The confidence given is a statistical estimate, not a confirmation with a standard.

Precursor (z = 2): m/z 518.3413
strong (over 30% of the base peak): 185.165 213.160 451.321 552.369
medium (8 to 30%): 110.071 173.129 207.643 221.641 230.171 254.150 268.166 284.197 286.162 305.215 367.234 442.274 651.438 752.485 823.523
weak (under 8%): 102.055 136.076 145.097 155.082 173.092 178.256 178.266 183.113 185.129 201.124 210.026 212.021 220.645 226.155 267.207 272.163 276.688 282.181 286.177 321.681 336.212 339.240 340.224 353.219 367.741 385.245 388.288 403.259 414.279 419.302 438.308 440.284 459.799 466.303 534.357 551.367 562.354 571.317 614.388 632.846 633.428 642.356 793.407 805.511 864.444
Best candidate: VLATVTK[+304.2071] - confident
Calculated monoisotopic mass: 1034.6660 Da
Bonds covered: 5 of 6
Residues whose order the peaks leave open: V1-L2
Fragment matches: 552.369 is y2; 451.321 is y1; 213.160 is b2; 185.165 is a2; 651.438 is y3; 823.523 is y5; 752.485 is y4; 367.234 is b4-18; 284.197 is b3; 173.129 is internal TV-28; 254.150 is internal ATV-18; 305.215 is whole tag; 268.166 is internal LAT-18; 173.092 is internal AT; 201.124 is internal TV; 385.245 is b4; 272.163 is internal ATV; 805.511 is y5-18; 183.113 is internal TV-18; 403.259 is y5-18(2+); 286.177 is internal LAT; 534.357 is y2-18; 367.741 is y4-18(2+); 145.097 is internal AT-28; 155.082 is internal AT-18; 466.303 is b5-18; 459.799 is y6-18(2+); 185.129 is internal LA; 633.428 is y3-18

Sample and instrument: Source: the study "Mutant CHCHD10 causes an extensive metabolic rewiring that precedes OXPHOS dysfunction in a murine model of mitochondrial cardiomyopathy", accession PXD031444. The sample originates from Mus musculus. Conditions of this sample: material: heart. The enzyme used for digestion was trypsin. Acquisition: HCD on Orbitrap Fusion Lumos.